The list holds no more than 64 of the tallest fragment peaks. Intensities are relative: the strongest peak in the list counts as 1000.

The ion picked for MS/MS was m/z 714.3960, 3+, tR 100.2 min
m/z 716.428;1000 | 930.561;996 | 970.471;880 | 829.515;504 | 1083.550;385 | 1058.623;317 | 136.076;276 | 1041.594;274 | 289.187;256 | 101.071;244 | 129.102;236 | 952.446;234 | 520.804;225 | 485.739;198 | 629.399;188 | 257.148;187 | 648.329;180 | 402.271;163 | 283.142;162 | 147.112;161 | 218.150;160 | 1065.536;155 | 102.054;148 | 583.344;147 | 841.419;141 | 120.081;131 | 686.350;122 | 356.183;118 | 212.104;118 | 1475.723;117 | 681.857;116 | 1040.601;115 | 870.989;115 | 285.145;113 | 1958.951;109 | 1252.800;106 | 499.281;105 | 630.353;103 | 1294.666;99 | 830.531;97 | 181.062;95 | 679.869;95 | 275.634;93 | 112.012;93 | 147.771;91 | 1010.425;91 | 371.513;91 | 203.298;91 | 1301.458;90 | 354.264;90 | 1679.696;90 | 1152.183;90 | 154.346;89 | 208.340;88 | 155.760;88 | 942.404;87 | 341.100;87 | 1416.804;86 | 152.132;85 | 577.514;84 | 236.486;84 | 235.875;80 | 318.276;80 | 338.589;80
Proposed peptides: {"[Acetyl]-ELAKVEEEIQTLSQVLAAK": "99%"}
Modifications: acetylation on the N-terminus
Chemical formula: C94H161N23O33
Calculated monoisotopic mass: 2140.1627 Da
Precursor error: +1.6 ppm
Explained intensity: 65%
Species: Homo sapiens
Explained peaks:
101.071  immonium Q
102.054  immonium E
129.102  y1-H2O
147.112  y1
218.150  y2
257.148  a2
285.145  b2
289.187  y3
356.183  b3
402.271  y4
485.739  b8 2+
520.804  y10-H2O 2+
583.344  b5
629.399  y6
648.329  b11-NH3 2+
716.428  y7
829.515  y8
841.419  b7
930.561  y9
970.471  b8
1040.601  y10-H2O
1041.594  y10-NH3
1058.623  y10
1065.536  b9-H2O
1083.550  b9
1294.666  b11-H2O

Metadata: The sample analysed here came from Homo sapiens. Digestion protease: trypsin. Fragmented by HCD.